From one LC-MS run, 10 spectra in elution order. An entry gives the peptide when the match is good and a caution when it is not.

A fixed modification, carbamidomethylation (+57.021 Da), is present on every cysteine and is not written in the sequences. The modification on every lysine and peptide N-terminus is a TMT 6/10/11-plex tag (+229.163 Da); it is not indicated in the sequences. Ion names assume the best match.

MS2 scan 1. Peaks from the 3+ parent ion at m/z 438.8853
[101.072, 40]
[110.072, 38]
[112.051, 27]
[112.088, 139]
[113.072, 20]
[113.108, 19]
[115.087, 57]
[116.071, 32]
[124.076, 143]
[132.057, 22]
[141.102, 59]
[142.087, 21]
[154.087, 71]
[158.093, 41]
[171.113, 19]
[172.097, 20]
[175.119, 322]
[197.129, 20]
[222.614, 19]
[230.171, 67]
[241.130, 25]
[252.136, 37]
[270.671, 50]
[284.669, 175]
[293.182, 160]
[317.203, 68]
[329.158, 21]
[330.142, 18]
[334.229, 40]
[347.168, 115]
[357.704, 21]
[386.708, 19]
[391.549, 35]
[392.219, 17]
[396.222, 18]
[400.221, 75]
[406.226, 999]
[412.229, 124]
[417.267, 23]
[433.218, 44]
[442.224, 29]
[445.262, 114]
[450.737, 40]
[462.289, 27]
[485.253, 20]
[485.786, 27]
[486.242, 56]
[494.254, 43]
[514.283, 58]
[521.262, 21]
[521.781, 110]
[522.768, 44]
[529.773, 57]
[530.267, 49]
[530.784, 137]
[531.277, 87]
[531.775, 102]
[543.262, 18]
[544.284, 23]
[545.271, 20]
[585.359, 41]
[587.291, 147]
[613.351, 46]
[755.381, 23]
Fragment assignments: {"175.119": "y1", "347.168": "y3", "252.136": "y4(2+)", "317.203": "b1", "445.262": "b2", "158.093": "y1-NH3", "329.158": "y3-H2O", "330.142": "y3-NH3", "486.242": "y4-NH3", "587.291": "y5-NH3", "386.708": "y7-H3PO4(2+)", "450.737": "y8-H3PO4(2+)", "514.283": "b3-H3PO4", "613.351": "b4-H3PO4", "521.781": "b8-H3PO4(2+)", "417.267": "a2", "406.226": "p-H3PO4(3+)", "101.072": "immonium Q", "112.088": "immonium R-NH3", "230.171": "intact tag"}
Likeliest peptide: SQS[Phospho]VTRGDR
Estimated confidence: high
Runners-up: none found
Error: +3.7 ppm

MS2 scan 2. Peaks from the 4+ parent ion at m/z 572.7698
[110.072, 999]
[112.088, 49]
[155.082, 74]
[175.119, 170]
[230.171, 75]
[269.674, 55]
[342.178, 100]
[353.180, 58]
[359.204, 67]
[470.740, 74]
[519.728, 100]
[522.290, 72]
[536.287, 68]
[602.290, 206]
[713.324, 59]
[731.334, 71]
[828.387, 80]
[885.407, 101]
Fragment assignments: {"175.119": "y1", "359.204": "y3", "602.290": "y6", "731.334": "y7", "828.387": "y8", "885.407": "y9", "342.178": "y3-NH3", "713.324": "y7-H2O", "519.728": "b7-H2O(2+)", "536.287": "b8-H3PO4(2+)", "155.082": "internal PG", "110.072": "immonium H", "112.088": "immonium R-NH3", "230.171": "intact tag"}
Likeliest peptide: TRGSEES[Phospho]LHPGPEGGEPSR
Estimated confidence: very low
Runners-up: T[Phospho]RGSEESLHPGPEGGEPSR - very low; TRGS[Phospho]EESLHPGPEGGEPSR - very low
Localization is not certain.

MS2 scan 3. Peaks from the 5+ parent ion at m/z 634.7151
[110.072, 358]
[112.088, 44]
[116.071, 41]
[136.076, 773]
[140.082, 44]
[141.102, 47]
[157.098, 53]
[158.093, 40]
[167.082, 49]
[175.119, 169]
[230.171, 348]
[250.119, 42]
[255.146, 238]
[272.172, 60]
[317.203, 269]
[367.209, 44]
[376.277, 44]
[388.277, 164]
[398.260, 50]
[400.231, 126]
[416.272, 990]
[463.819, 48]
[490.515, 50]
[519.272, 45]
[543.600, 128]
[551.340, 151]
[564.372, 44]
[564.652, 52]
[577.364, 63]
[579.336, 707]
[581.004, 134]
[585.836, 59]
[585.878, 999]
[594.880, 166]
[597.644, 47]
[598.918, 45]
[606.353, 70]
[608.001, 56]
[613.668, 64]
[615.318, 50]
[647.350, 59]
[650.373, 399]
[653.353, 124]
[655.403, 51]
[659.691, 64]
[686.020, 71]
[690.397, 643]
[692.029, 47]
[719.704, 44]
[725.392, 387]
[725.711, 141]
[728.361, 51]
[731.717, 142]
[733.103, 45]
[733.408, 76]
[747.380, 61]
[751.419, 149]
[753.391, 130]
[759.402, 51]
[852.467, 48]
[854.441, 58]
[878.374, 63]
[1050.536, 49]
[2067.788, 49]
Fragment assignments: {"175.119": "y1", "272.172": "y2", "400.231": "y3", "725.392": "y6", "854.441": "y7", "606.353": "y8(2+)", "690.397": "y10(2+)", "317.203": "b1", "416.272": "b2", "579.336": "b3", "650.373": "b4", "751.419": "b5", "158.093": "y1-NH3", "255.146": "y2-NH3", "398.260": "b2-H2O", "733.408": "b5-H2O", "1050.536": "b8-CH4SO", "388.277": "a2", "551.340": "a3", "655.403": "internal PAKE", "110.072": "immonium H", "112.088": "immonium R-NH3", "136.076": "immonium Y", "230.171": "intact tag"}
Likeliest peptide: SVYATM[Oxidation]TDHESRS[Phospho]PAKEPVEQPR
Estimated confidence: medium
Runners-up: SVYATM[Oxidation]TDHES[Phospho]RSPAKEPVEQPR - very low; SVYATM[Oxidation]T[Phospho]DHESRSPAKEPVEQPR - very low
Localization is not certain.

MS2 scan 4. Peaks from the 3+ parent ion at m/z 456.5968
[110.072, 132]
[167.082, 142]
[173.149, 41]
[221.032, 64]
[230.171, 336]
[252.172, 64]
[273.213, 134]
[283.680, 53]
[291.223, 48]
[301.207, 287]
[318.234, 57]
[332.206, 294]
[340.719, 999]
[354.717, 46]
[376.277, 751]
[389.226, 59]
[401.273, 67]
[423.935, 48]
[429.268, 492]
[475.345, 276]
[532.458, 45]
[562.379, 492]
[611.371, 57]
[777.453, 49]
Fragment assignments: {"376.277": "y1", "475.345": "y2", "562.379": "y3", "301.207": "b1", "429.268": "b2", "611.371": "b4-H3PO4", "273.213": "a1", "401.273": "a2", "423.935": "p-H3PO4(3+)", "230.171": "intact tag"}
Likeliest peptide: AQLS[Phospho]PSVK
Estimated confidence: high
Runners-up: none found
Error: +4.3 ppm

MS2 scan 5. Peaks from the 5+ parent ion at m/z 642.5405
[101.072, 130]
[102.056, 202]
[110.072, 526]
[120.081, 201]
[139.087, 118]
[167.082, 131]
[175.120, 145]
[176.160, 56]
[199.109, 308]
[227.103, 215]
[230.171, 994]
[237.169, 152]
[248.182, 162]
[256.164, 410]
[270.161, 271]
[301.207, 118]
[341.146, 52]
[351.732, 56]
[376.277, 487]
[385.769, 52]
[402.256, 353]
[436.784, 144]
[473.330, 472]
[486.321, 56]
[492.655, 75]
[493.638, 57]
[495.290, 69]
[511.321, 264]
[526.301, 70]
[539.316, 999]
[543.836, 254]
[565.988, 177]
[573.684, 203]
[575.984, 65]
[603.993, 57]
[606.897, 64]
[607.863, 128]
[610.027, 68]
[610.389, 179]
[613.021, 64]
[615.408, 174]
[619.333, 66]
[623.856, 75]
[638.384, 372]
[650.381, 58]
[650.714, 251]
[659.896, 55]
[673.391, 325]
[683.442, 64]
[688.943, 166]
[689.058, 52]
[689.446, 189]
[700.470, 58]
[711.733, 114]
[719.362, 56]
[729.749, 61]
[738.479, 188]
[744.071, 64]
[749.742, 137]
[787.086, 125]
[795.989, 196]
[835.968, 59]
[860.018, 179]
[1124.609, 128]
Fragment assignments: {"376.277": "y1", "700.470": "y4", "615.408": "y7(2+)", "688.943": "y8(2+)", "738.479": "y9(2+)", "492.655": "y9(3+)", "795.989": "y10(2+)", "860.018": "y11(2+)", "573.684": "y11(3+)", "650.381": "y13(3+)", "301.207": "b1", "402.256": "b2", "539.316": "b3", "270.161": "b3(2+)", "638.384": "b4", "683.442": "y4-NH3", "606.897": "y7-NH3(2+)", "511.321": "a3", "610.389": "a4", "199.109": "internal PE-CO", "227.103": "internal PE", "341.146": "internal PEN", "101.072": "immonium Q", "102.056": "immonium E", "110.072": "immonium H", "120.081": "immonium F", "230.171": "intact tag", "689.446": "y8(2+)+i"}
Likeliest peptide: ATHVPENS[Phospho]DTEQDVFTAKPARK
Estimated confidence: medium
Runners-up: ATHVPENSDT[Phospho]EQDVFTAKPARK - very low
Localization is not certain.

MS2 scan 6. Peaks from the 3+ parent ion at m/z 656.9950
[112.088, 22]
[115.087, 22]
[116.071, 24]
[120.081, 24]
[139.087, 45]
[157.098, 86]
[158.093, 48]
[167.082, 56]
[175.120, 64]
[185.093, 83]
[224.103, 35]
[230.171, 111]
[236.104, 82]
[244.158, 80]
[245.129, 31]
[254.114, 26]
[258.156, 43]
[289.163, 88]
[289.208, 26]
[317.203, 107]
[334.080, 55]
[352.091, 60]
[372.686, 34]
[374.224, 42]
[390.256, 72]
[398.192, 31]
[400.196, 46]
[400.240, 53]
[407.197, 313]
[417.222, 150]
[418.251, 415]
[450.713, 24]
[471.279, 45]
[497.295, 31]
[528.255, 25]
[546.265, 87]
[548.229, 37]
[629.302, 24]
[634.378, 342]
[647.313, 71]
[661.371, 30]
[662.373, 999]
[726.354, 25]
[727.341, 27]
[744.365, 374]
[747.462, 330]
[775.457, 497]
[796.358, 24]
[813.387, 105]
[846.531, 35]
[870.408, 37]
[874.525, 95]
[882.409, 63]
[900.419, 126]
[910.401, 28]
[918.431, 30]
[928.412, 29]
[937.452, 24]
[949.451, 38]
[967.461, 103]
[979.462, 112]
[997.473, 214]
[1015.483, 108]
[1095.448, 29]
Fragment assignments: {"175.120": "y1", "289.163": "y3", "417.222": "y4", "546.265": "y5", "647.313": "y6", "744.365": "y7", "372.686": "y7(2+)", "1095.448": "y10", "548.229": "y10(2+)", "317.203": "b1", "418.251": "b2", "662.373": "b4", "775.457": "b5", "874.525": "b6", "158.093": "y1-NH3", "400.196": "y4-NH3", "528.255": "y5-H2O", "629.302": "y6-H2O", "726.354": "y7-H2O", "727.341": "y7-NH3", "813.387": "y8-H3PO4", "407.197": "y8-H3PO4(2+)", "900.419": "y9-H3PO4", "450.713": "y9-H3PO4(2+)", "997.473": "y10-H3PO4", "400.240": "b2-H2O", "497.295": "b3-H2O", "289.208": "a1", "390.256": "a2", "634.378": "a4", "747.462": "a5", "846.531": "a6", "157.098": "internal PS-CO", "167.082": "internal PS-H2O", "185.093": "internal PS", "245.129": "internal PF", "334.080": "internal PSS[Phospho]-H2O", "352.091": "internal PSS[Phospho]", "112.088": "immonium R-NH3", "120.081": "immonium F", "230.171": "intact tag"}
Likeliest peptide: STPFIVPSS[Phospho]PTEQGGR
Estimated confidence: high
Runners-up: none found
Error: +3.8 ppm

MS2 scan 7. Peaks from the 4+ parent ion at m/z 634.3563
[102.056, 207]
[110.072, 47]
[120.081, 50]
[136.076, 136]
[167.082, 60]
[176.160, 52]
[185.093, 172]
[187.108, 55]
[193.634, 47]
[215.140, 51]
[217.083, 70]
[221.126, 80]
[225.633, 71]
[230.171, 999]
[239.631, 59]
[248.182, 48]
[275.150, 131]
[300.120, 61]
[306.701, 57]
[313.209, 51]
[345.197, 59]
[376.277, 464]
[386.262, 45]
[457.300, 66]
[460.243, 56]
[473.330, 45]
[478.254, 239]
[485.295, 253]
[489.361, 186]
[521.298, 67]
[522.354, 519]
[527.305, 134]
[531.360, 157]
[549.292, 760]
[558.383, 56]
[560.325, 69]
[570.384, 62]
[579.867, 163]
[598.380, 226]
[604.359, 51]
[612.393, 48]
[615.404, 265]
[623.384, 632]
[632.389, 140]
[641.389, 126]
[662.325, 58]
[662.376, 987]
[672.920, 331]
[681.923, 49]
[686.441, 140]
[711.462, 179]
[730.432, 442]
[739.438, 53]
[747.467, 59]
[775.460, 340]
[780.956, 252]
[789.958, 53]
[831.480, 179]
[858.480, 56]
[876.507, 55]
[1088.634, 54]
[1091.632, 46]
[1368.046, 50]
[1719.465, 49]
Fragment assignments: {"376.277": "y1", "489.361": "y2", "478.254": "b2", "549.292": "b3", "662.376": "b4", "775.460": "b5", "876.507": "b6", "558.383": "y3-H3PO4", "615.404": "y4-H3PO4", "686.441": "y5-H3PO4", "522.354": "y6-H3PO4(2+)", "579.867": "y7-H3PO4(2+)", "623.384": "y8-H3PO4(2+)", "672.920": "y9-H3PO4(2+)", "730.432": "y10-H3PO4(2+)", "780.956": "y11-H3PO4(2+)", "831.480": "y12-H3PO4(2+)", "460.243": "b2-H2O", "485.295": "b3-CH4SO", "598.380": "b4-CH4SO", "711.462": "b5-CH4SO", "521.298": "a3", "747.467": "a5", "187.108": "internal VS", "215.140": "internal LT", "217.083": "internal TD", "560.325": "internal SDK", "230.171": "intact tag"}
Likeliest peptide: M[Oxidation]TAILTTDVSDKAGS[Phospho]LK
Estimated confidence: fairly high
Runners-up: none found
Error: +11.0 ppm

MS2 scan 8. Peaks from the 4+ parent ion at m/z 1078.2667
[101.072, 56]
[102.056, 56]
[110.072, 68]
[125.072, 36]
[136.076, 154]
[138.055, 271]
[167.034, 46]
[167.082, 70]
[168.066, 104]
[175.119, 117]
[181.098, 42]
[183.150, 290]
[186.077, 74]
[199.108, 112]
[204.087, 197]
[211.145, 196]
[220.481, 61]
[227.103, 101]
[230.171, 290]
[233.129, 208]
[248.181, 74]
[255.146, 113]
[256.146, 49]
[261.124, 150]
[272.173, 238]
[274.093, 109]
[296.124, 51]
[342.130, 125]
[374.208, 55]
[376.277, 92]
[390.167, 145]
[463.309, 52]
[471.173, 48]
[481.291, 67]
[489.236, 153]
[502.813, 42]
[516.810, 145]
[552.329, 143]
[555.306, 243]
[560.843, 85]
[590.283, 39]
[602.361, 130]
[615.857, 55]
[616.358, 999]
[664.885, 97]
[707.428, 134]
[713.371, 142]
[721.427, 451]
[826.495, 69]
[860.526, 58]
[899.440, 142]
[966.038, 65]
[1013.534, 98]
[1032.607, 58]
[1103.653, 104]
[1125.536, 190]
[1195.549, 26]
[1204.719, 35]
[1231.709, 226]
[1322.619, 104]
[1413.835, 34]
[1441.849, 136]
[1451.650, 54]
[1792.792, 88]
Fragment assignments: {"175.119": "y1", "272.173": "y2", "555.306": "y4", "713.371": "y6", "899.440": "y8", "1125.536": "y10", "860.526": "b4", "481.291": "b5(2+)", "1032.607": "b6", "516.810": "b6(2+)", "1103.653": "b7", "552.329": "b7(2+)", "1231.709": "b8", "616.358": "b8(2+)", "664.885": "b9(2+)", "1441.849": "b10", "721.427": "b10(2+)", "826.495": "b12(2+)", "255.146": "y2-NH3", "1322.619": "y13-H3PO4", "1451.650": "y14-H3PO4", "1792.792": "y17-H3PO4", "181.098": "internal TP-H2O", "183.150": "internal PL-CO", "199.108": "internal TP", "211.145": "internal PL", "227.103": "internal EP", "233.129": "internal PY-CO", "261.124": "internal PY", "342.130": "internal PED", "374.208": "internal PLY", "390.167": "internal PYE", "471.173": "internal EPED", "489.236": "internal PLYD", "590.283": "internal PLYDT", "101.072": "immonium Q", "102.056": "immonium E", "136.076": "immonium Y", "230.171": "intact tag"}
Likeliest peptide: GSKETAAQPLPLYDTPYEPEDEGAS[Phospho]PEGEGTPWPR
Estimated confidence: fairly high
Runners-up: none found
Error: +5.4 ppm

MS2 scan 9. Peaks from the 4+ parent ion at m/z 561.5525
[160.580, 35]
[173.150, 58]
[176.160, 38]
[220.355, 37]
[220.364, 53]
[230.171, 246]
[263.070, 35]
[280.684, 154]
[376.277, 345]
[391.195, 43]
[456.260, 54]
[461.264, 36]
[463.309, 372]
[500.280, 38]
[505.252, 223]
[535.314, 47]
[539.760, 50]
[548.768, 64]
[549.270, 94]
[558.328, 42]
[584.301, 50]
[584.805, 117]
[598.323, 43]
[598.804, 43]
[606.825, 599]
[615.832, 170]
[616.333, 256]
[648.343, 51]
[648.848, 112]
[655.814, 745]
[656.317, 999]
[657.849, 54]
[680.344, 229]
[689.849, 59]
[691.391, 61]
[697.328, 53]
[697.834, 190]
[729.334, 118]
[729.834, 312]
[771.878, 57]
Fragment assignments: {"376.277": "y1", "463.309": "y2", "280.684": "y3(2+)", "391.195": "b4(2+)", "505.252": "b6(2+)", "548.768": "b7(2+)", "655.814": "b9(2+)", "729.334": "b10(2+)", "456.260": "b6-H3PO4(2+)", "539.760": "b7-H2O(2+)", "606.825": "b9-H3PO4(2+)", "680.344": "b10-H3PO4(2+)", "263.070": "internal DM[Oxidation]", "230.171": "intact tag", "656.317": "b9(2+)+i"}
Likeliest peptide: S[Phospho]LDRLDSVDM[Oxidation]LLPSK
Estimated confidence: high
Runners-up: none found
Error: +5.5 ppm

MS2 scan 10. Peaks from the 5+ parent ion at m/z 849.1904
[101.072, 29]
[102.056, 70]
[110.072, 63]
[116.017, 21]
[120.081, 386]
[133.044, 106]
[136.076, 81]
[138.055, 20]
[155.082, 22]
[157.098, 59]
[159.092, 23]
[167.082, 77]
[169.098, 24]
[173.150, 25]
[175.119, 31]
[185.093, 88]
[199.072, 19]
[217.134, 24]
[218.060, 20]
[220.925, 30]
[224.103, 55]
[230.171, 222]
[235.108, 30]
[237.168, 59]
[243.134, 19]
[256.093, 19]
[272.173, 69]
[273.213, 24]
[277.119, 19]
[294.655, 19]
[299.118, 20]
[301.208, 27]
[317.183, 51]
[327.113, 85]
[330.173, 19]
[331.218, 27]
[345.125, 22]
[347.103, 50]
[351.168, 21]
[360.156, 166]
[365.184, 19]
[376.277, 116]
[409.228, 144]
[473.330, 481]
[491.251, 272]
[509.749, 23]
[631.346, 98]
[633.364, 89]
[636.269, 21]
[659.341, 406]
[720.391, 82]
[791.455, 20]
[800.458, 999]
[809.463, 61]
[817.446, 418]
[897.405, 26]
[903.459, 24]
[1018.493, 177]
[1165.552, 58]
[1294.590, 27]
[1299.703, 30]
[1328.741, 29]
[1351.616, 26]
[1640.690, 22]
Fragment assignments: {"376.277": "y1", "473.330": "y2", "237.168": "y2(2+)", "633.364": "y3", "317.183": "y3(2+)", "720.391": "y4", "817.446": "y5", "409.228": "y5(2+)", "331.218": "b1", "491.251": "b2", "659.341": "b4", "903.459": "b6", "1018.493": "b7", "1165.552": "b8", "1294.590": "b9", "1351.616": "b10", "1640.690": "b12", "631.346": "a4", "157.098": "internal GV", "167.082": "internal PS-H2O", "169.098": "internal PA", "185.093": "internal PS", "218.060": "internal GC", "235.108": "internal FS", "243.134": "internal EL", "277.119": "internal FE", "327.113": "internal PSC-H2O", "345.125": "internal PSC", "347.103": "internal EGC", "360.156": "internal PFD", "636.269": "internal PFDFE", "102.056": "immonium E", "120.081": "immonium F", "133.044": "immonium C(cam)", "230.171": "intact tag"}
Likeliest peptide: TCPAPFDFEGCELLGS[Phospho]PPSTTSAEFSSSGVPSCPK
Estimated confidence: very low
Runners-up: TCPAPFDFEGCELLGSPPSTTSAEFSSS[Phospho]GVPSCPK - very low; TCPAPFDFEGCELLGSPPSTTSAEFSS[Phospho]SGVPSCPK - very low; TCPAPFDFEGCELLGSPPSTTSAEFS[Phospho]SSGVPSCPK - very low
Localization is not certain.

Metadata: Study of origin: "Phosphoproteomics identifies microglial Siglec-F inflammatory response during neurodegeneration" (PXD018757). Source species: Mus musculus. Sample details: method: TMT labelled, phosphopeptide enrichment, LC-MS/MS. Enzyme used for proteolysis: trypsin. Precursor fragmentation: HCD.